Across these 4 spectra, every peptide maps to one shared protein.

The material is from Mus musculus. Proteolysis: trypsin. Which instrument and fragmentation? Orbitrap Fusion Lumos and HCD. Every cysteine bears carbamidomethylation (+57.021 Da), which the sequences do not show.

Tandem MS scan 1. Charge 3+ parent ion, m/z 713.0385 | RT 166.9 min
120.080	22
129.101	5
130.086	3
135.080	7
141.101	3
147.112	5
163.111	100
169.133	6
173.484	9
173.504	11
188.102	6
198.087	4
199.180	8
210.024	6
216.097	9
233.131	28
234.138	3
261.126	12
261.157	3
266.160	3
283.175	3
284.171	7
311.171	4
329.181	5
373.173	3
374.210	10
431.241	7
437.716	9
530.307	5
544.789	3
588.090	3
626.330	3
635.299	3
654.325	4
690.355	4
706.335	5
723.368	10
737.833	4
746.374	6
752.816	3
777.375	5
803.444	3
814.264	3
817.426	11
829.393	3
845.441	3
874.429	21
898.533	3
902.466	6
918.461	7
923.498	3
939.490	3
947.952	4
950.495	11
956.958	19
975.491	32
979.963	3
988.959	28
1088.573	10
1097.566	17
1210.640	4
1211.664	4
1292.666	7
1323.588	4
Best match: M(ox)ILDSLGVGFLGTGTEVFHK (very high, 99%)
Ions assigned:
120.080	22	imm F
129.101	5	y1-H2O
130.086	3	y1-NH3
135.080	7	unknown
141.101	3	unknown
147.112	5	y1
163.111	100	unknown
169.133	6	unknown
173.484	9	unknown
173.504	11	unknown
188.102	6	unknown
198.087	4	int(GTG-H2O)
199.180	8	unknown
210.024	6	unknown
216.097	9	int(GTG)
233.131	28	a2
234.138	3	unknown
261.126	12	b2
261.157	3	unknown
266.160	3	y2-H2O
283.175	3	unknown
284.171	7	y2
311.171	4	unknown
329.181	5	int(LGTG)
373.173	3	int(DSLG)
374.210	10	b3
431.241	7	y3
437.716	9	unknown
530.307	5	y4
544.789	3	y10^2+
588.090	3	unknown
626.330	3	y18^3+
635.299	3	unknown
654.325	4	unknown
690.355	4	unknown
706.335	5	unknown
723.368	10	unknown
737.833	4	unknown
746.374	6	b7
752.816	3	unknown
777.375	5	unknown
803.444	3	unknown
814.264	3	unknown
817.426	11	y7
829.393	3	unknown
845.441	3	b8
874.429	21	unknown
898.533	3	unknown
902.466	6	b9
918.461	7	y8
923.498	3	unknown
939.490	3	unknown
947.952	4	unknown
950.495	11	unknown
956.958	19	unknown
975.491	32	y9
979.963	3	unknown
988.959	28	unknown
1088.573	10	y10
1097.566	17	unknown
1210.640	4	unknown
1211.664	4	unknown
1292.666	7	y12
1323.588	4	unknown

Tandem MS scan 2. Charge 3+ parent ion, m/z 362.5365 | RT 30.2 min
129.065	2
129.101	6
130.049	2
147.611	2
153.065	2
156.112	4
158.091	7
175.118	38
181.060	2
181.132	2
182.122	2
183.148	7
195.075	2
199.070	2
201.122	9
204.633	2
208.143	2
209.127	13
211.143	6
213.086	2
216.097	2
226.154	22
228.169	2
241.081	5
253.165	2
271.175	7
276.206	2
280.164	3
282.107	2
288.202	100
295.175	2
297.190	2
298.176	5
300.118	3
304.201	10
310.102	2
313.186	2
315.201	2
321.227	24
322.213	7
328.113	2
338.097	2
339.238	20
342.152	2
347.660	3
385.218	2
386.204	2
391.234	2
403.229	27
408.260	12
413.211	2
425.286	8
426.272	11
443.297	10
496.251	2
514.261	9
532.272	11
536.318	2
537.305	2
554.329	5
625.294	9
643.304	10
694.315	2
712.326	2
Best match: KPLSQEDLR (very high, 99%)
Ions assigned:
129.065	2	unknown
129.101	6	unknown
130.049	2	unknown
147.611	2	unknown
153.065	2	unknown
156.112	4	unknown
158.091	7	y1-NH3
175.118	38	y1
181.060	2	unknown
181.132	2	unknown
182.122	2	unknown
183.148	7	int(PL-CO)
195.075	2	unknown
199.070	2	unknown
201.122	9	int(LS)
204.633	2	b4-H2O^2+
208.143	2	b2-H2O
209.127	13	b2-NH3
211.143	6	int(PL)
213.086	2	unknown
216.097	2	int(SQ)
226.154	22	b2
228.169	2	unknown
241.081	5	unknown
253.165	2	unknown
271.175	7	y2-NH3
276.206	2	unknown
280.164	3	int(PLS-H2O)
282.107	2	unknown
288.202	100	y2
295.175	2	unknown
297.190	2	unknown
298.176	5	int(PLS)
300.118	3	unknown
304.201	10	unknown
310.102	2	unknown
313.186	2	unknown
315.201	2	unknown
321.227	24	b3-H2O
322.213	7	b3-NH3
328.113	2	unknown
338.097	2	unknown
339.238	20	b3
342.152	2	unknown
347.660	3	unknown
385.218	2	y3-H2O
386.204	2	y3-NH3
391.234	2	unknown
403.229	27	y3
408.260	12	b4-H2O
413.211	2	unknown
425.286	8	unknown
426.272	11	b4
443.297	10	unknown
496.251	2	unknown
514.261	9	y4-H2O
532.272	11	y4
536.318	2	b5-H2O
537.305	2	b5-NH3
554.329	5	b5
625.294	9	unknown
643.304	10	y5-NH3
694.315	2	unknown
712.326	2	unknown

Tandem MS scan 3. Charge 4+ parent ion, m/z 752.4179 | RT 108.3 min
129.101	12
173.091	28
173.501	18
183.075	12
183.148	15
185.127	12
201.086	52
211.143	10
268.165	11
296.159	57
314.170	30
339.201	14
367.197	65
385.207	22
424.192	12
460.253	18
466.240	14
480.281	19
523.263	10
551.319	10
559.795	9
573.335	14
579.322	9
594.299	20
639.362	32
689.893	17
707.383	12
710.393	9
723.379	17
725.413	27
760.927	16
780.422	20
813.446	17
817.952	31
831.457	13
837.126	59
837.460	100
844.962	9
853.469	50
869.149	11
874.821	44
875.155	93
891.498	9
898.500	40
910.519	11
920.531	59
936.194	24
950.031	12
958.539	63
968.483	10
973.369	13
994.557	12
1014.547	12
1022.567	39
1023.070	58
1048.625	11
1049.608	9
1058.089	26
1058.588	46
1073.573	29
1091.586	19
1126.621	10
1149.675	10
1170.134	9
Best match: EALAIAVSHAGAPIANAATQTKPLHIGNAAK (very high, 99%)
Ions assigned:
129.101	12	y1-H2O
173.091	28	a2
173.501	18	unknown
183.075	12	b2-H2O
183.148	15	int(PI-CO)
185.127	12	int(AL)
201.086	52	b2
211.143	10	int(PI)
268.165	11	unknown
296.159	57	b3-H2O
314.170	30	b3
339.201	14	int(GAPI)
367.197	65	b4-H2O
385.207	22	b4
424.192	12	unknown
460.253	18	y5
466.240	14	unknown
480.281	19	b5-H2O
523.263	10	unknown
551.319	10	b6-H2O
559.795	9	unknown
573.335	14	y6
579.322	9	unknown
594.299	20	unknown
639.362	32	unknown
689.893	17	y13^2+
707.383	12	unknown
710.393	9	y7
723.379	17	unknown
725.413	27	y14^2+
760.927	16	y15^2+
780.422	20	y24^3+
813.446	17	y25^3+
817.952	31	y16^2+
831.457	13	unknown
837.126	59	y26^3+
837.460	100	y26^3+ 13C
844.962	9	y17-NH3^2+
853.469	50	y17^2+
869.149	11	unknown
874.821	44	y27^3+
875.155	93	y27^3+ 13C
891.498	9	unknown
898.500	40	y28^3+
910.519	11	unknown
920.531	59	y9
936.194	24	y29^3+
950.031	12	y19-NH3^2+
958.539	63	y19^2+
968.483	10	unknown
973.369	13	unknown
994.557	12	unknown
1014.547	12	unknown
1022.567	39	y21^2+
1023.070	58	y21^2+ 13C
1048.625	11	y10
1049.608	9	unknown
1058.089	26	y22^2+
1058.588	46	y22^2+ 13C
1073.573	29	b12-H2O
1091.586	19	b12
1126.621	10	y23^2+
1149.675	10	y11
1170.134	9	y24^2+

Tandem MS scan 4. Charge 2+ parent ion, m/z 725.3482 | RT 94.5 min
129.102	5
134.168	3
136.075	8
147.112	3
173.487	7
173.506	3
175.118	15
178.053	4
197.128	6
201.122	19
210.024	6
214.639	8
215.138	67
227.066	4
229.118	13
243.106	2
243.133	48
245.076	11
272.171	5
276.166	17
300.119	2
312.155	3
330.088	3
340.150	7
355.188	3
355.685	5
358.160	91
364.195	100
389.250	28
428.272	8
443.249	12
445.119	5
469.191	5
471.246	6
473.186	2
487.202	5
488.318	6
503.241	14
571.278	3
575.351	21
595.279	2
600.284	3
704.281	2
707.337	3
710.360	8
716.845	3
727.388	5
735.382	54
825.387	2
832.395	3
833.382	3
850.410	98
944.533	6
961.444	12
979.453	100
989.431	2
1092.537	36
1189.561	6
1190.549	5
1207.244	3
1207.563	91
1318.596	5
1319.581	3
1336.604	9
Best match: LEDLEDCSVLTR (very high, 99%)
Ions assigned:
129.102	5	unknown
134.168	3	unknown
136.075	8	unknown
147.112	3	unknown
173.487	7	unknown
173.506	3	unknown
175.118	15	y1
178.053	4	unknown
197.128	6	unknown
201.122	19	int(DL-CO)
210.024	6	unknown
214.639	8	unknown
215.138	67	a2
227.066	4	int(ED-H2O)
229.118	13	int(DL)
243.106	2	unknown
243.133	48	b2
245.076	11	int(ED)
272.171	5	unknown
276.166	17	y2
300.119	2	unknown
312.155	3	unknown
330.088	3	unknown
340.150	7	b3-H2O
355.188	3	unknown
355.685	5	unknown
358.160	91	b3
364.195	100	unknown
389.250	28	y3
428.272	8	unknown
443.249	12	a4
445.119	5	unknown
469.191	5	unknown
471.246	6	b4
473.186	2	int(DLED)
487.202	5	int(EDLE)
488.318	6	y4
503.241	14	unknown
571.278	3	unknown
575.351	21	y5
595.279	2	y10-H2O^2+
600.284	3	b5
704.281	2	unknown
707.337	3	unknown
710.360	8	unknown
716.845	3	unknown
727.388	5	unknown
735.382	54	y6
825.387	2	unknown
832.395	3	y7-H2O
833.382	3	y7-NH3
850.410	98	y7
944.533	6	unknown
961.444	12	y8-H2O
979.453	100	y8
989.431	2	unknown
1092.537	36	y9
1189.561	6	y10-H2O
1190.549	5	y10-NH3
1207.244	3	unknown
1207.563	91	y10
1318.596	5	y11-H2O
1319.581	3	y11-NH3
1336.604	9	y11

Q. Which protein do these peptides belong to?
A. Cis-aconitate decarboxylase (Acod1, P54987).

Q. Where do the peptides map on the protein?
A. MILDSLGVGFLGTGTEVFHK (33-52), EALAIAVSHAGAPIANAATQTKPLHIGNAAK (186-216), KPLSQEDLR (412-420), LEDLEDCSVLTR (446-457).

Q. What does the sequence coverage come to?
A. In residues: 72 of 488, or 15%.